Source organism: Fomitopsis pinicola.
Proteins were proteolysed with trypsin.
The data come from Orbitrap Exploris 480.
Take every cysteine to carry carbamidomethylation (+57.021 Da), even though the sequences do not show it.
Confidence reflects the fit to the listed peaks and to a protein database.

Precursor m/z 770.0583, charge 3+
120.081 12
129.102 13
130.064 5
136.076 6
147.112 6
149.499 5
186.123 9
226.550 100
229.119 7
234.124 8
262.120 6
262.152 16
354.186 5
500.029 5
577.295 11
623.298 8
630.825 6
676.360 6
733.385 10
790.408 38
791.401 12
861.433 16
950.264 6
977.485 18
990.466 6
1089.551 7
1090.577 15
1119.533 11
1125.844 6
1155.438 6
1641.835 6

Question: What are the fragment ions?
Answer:
262.152,y2 +SR
577.295,y5 +VTD
676.360,y6 +V
733.385,y7 +G
790.408,y8 +G
861.433,y9 +A
1119.533,y11 +EE
623.298,b5
977.485,b9
1090.577,b10 +L

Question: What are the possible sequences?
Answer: IWDHAPGSLLVEEAGGVVTDSR
P(correct): 0.99